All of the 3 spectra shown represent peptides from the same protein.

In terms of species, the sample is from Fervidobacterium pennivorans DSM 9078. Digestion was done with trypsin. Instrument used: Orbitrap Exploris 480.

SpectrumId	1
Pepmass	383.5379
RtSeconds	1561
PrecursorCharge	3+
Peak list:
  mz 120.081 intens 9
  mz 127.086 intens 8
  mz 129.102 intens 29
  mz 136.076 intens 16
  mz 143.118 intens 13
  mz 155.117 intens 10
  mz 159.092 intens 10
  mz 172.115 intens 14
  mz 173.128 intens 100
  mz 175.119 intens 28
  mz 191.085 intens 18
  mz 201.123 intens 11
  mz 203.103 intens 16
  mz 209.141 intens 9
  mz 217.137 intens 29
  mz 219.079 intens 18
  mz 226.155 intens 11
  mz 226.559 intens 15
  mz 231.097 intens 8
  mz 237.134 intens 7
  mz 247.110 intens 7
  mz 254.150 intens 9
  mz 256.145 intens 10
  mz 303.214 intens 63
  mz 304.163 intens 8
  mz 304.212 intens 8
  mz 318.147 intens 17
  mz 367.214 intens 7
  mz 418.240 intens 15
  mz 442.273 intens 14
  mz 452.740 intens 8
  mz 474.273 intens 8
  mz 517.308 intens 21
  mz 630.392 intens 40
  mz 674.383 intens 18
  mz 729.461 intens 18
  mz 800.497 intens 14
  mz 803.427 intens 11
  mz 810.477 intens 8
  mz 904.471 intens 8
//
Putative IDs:
1. MITEEELRK (0.99)
Assigned peaks: y2 at 303.214 | y5 at 674.383 | y6 at 803.427 | y7 at 904.471 | y7++ at 452.740 | y1-H2O at 129.102 | a2 at 217.137
Apparently also in the isolation window: TVM[Oxidation]AVLVDKR, charge 3, m/z 383.22; its peaks: y1 at 175.119 | b2 at 201.123 | y3 at 418.240 | y4 at 517.308 | y5 at 630.392 | y6 at 729.461 | y7 at 800.497

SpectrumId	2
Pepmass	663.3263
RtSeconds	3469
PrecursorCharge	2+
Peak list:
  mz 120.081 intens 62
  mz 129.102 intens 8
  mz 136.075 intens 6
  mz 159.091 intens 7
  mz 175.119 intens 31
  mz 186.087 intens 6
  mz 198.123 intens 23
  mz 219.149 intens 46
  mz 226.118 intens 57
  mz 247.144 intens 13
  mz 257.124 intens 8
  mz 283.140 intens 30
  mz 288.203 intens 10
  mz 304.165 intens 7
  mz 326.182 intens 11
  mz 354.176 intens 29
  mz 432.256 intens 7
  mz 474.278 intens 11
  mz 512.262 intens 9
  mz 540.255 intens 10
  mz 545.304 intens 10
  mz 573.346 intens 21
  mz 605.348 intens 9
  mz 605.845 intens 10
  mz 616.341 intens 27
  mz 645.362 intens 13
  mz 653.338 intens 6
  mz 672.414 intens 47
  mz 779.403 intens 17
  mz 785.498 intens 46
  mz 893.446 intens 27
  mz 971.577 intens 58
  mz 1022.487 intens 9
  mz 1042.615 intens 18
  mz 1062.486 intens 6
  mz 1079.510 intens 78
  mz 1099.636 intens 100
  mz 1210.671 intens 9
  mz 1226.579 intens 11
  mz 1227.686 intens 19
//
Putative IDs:
1. VFGENYAQELR (0.99)
Assigned peaks: y1 at 175.119 | y2 at 288.203 | y4 at 545.304 | y5 at 616.341 | y6 at 779.403 | y7 at 893.446 | y8 at 1022.487 | y9 at 1079.510 | y9++ at 540.255 | y10 at 1226.579 | b2 at 247.144 | b3 at 304.165 | y9-NH3 at 1062.486 | a2 at 219.149 | F immonium at 120.081 | Y immonium at 136.075

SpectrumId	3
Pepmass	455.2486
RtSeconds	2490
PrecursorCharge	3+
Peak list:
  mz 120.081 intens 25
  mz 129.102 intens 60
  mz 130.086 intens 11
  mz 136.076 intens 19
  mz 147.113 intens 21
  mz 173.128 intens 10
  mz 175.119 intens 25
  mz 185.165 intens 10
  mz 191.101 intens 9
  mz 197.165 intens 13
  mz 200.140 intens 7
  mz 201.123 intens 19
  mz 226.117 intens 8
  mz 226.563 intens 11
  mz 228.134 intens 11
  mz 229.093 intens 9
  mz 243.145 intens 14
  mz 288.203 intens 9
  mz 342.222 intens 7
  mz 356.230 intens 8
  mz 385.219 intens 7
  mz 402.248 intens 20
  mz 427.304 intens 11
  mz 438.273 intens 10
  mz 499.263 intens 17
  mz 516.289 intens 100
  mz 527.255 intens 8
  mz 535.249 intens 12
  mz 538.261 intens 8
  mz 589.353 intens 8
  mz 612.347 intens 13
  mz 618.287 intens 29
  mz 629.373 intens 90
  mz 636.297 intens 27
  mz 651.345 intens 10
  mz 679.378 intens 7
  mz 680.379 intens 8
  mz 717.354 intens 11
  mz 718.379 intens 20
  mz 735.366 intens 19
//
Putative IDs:
1. KNYETVLNNIR (0.99)
Assigned peaks: y1 at 175.119 | y2 at 288.203 | y3 at 402.248 | y4 at 516.289 | y5 at 629.373 | b2 at 243.145 | b4 at 535.249 | b5 at 636.297 | b6 at 735.366 | y3-NH3 at 385.219 | y4-NH3 at 499.263 | y5-NH3 at 612.347 | b2-NH3 at 226.117 | b5-H2O at 618.287 | b6-H2O at 717.354 | int TV-CO at 173.128 | int LN-CO at 200.140 | int TV at 201.123 | int LN at 228.134 | int NN at 229.093 | Y immonium at 136.076

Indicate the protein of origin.
Pyridoxal phosphate homeostasis protein (Ferpe_0394, H9UAJ1).

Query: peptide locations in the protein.
MITEEELRK (1-9), KNYETVLNNIR (9-19), VFGENYAQELR (56-66).

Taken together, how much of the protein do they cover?
13% of the protein: 30 of 232 residues.